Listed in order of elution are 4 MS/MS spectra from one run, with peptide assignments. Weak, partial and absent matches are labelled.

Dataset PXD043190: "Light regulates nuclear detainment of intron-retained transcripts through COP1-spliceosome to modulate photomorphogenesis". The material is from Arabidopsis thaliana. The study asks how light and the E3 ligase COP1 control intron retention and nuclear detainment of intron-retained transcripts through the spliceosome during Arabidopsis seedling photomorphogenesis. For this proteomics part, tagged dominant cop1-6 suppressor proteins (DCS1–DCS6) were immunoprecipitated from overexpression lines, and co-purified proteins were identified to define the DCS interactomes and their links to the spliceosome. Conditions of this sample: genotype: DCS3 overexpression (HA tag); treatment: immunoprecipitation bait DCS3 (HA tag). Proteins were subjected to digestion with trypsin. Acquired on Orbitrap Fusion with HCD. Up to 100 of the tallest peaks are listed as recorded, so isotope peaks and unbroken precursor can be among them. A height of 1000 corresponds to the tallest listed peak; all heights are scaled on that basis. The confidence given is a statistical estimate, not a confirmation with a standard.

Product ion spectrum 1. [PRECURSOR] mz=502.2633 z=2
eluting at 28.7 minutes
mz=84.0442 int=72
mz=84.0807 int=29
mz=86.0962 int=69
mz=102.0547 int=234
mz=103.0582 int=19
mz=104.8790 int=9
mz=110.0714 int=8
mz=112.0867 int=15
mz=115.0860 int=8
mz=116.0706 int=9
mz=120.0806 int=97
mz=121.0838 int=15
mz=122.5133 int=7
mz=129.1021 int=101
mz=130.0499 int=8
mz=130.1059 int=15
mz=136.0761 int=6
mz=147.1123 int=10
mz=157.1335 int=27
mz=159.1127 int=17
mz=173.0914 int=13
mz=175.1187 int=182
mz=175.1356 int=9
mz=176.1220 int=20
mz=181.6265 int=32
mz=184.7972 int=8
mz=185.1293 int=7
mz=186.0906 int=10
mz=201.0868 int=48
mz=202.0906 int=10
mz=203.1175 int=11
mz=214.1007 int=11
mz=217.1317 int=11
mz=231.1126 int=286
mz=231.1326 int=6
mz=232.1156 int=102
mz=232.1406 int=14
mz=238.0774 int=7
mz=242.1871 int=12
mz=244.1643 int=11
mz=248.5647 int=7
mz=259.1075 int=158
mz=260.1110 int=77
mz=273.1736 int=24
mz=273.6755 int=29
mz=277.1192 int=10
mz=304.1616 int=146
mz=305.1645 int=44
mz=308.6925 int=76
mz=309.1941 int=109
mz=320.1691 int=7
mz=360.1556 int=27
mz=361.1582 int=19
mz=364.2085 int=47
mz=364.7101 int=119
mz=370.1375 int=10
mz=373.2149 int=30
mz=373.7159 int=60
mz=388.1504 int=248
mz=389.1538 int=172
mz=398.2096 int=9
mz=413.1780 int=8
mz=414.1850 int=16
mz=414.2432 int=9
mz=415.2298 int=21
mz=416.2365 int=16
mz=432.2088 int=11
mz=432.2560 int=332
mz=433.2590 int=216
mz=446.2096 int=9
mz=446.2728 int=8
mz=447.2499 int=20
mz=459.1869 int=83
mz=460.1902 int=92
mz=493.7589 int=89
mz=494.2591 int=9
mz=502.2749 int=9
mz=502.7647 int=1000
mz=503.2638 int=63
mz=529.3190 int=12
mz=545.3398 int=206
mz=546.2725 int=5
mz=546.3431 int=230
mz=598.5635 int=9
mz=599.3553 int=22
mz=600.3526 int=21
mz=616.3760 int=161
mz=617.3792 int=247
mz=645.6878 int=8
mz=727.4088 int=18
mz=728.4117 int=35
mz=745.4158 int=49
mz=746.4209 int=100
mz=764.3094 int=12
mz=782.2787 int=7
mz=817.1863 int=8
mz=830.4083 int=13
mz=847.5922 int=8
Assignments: 175.1187 y1 +R; 304.1616 y2 +E; 432.2560 y3 +K; 545.3398 y4 +L; 273.1736 y4 2+; 616.3760 y5 +A; 308.6925 y5 2+; 727.4088 y6 +E(-18.01); 364.2085 y6 2+; 277.1192 b2 +EF; 388.1504 b3 +E(-18.01); 459.1869 b4 +A; 414.2432 y3-H2O; 415.2298 y3-NH3; 599.3553 y5-NH3; 259.1075 b2-H2O; 370.1375 b3-H2O; 102.0547 a1; 360.1556 a3; 157.1335 int(AL-CO); 185.1293 int(AL); 242.1871 int(LK); 84.0442 Imm-E-H2O; 84.0807 Imm-K-NH3; 86.0962 Imm-L/I; 112.0867 Imm-R-NH3; 120.0806 Imm-F; 103.0582 a1 iso1; 121.0838 Imm-F iso1; 176.1220 y1 iso1; 305.1645 y2 iso1
Putative peptide: EFE(-18.01)ALKER (low) or E(-18.01)FEALKER (low)

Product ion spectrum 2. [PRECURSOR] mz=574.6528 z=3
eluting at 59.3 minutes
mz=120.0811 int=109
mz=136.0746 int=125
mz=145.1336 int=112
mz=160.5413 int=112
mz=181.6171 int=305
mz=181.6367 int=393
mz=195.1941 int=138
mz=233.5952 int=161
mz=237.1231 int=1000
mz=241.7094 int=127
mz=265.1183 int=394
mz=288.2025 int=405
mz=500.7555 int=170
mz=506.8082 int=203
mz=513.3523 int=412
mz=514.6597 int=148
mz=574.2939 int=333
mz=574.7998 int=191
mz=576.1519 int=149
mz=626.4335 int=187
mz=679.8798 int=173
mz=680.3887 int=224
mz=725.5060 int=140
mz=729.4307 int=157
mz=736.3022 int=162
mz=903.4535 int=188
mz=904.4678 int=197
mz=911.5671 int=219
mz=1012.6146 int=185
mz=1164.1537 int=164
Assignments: 513.3523 y4; 626.4335 y5 +L; 725.5060 y6 +V; 911.5671 y8 +GE; 1012.6146 y9 +T; 506.8082 y9 2+; 679.8798 y13 2+; 729.4307 y14 2+ +V; 265.1183 b2 +TY; 237.1231 a2; 136.0746 Imm-Y
Putative peptide: TYVSATSTGEVLPIKR (high)

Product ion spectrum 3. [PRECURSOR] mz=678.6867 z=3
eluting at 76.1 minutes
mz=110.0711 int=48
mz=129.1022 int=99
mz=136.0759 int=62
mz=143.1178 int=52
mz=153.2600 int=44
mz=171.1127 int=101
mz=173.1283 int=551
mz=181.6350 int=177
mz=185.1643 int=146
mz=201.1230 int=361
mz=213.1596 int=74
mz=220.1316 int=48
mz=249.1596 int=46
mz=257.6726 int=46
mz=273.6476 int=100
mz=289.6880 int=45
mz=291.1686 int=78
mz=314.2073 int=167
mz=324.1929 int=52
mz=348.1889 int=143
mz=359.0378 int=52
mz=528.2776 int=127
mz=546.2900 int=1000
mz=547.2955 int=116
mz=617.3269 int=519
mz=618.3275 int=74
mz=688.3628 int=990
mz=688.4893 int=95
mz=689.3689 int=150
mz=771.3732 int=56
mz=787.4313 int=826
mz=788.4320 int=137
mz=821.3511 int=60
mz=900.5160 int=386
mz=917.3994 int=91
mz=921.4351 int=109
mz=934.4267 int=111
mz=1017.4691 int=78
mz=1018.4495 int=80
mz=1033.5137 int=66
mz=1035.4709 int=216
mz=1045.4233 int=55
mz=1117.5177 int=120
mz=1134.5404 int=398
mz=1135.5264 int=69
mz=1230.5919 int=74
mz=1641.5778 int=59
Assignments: 291.1686 y3 +SGK; 348.1889 y4 +G; 546.2900 y6 +PT; 273.6476 y6 2+; 617.3269 y7 +A; 688.3628 y8 +A; 787.4313 y9 +V; 900.5160 y10 +L; 201.1230 b2 +TV; 314.2073 b3 +L; 921.4351 b8; 1035.4709 b9 +N; 1134.5404 b10 +V; 129.1022 y1-H2O; 528.2776 y6-H2O; 1017.4691 b9-H2O; 1018.4495 b9-NH3; 1117.5177 b10-NH3; 1230.5919 b11-NH3; 173.1283 a2; 143.1178 int(VA-CO); 171.1127 int(VA); 185.1643 int(VL-CO); 213.1596 int(VL); 136.0759 Imm-Y; 547.2955 y6 iso1; 618.3275 y7 iso1; 689.3689 y8 iso1; 788.4320 y9 iso1
Putative peptide: TVLYNTNDNVLVAAPTGSGK (very high)

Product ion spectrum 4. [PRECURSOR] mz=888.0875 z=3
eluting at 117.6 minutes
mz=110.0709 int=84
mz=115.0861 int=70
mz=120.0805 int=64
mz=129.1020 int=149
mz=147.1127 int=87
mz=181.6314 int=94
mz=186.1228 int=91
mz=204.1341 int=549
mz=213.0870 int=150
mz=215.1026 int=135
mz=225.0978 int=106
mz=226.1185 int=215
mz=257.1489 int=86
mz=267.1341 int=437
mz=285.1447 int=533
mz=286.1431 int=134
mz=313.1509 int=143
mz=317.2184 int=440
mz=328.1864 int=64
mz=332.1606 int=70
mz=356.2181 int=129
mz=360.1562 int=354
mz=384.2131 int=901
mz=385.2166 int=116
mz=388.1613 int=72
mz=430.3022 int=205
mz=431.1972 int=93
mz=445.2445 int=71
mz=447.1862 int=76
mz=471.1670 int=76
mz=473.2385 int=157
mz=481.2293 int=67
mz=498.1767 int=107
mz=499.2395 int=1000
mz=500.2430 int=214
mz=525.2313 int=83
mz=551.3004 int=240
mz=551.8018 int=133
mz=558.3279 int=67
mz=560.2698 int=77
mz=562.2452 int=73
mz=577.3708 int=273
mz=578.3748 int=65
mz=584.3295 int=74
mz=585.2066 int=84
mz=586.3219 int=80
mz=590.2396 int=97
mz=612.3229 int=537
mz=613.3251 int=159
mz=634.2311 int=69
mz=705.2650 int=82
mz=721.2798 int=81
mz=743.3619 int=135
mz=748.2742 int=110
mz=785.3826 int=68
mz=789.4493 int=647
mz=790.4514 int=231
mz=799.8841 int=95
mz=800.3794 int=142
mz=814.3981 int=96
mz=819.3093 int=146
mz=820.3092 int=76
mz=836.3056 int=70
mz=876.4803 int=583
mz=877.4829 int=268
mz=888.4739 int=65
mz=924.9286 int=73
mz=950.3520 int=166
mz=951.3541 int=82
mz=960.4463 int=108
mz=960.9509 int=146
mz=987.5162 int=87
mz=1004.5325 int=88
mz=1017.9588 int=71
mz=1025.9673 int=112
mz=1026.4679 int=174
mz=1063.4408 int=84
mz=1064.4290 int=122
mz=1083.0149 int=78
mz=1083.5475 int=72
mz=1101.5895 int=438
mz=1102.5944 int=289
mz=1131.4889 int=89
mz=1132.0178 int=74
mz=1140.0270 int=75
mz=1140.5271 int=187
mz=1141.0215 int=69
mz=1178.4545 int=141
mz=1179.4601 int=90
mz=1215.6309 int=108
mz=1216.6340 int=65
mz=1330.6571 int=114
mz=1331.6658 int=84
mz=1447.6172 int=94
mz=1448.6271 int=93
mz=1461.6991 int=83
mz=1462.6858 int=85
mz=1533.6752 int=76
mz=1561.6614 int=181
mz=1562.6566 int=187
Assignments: none
Putative peptide: unidentified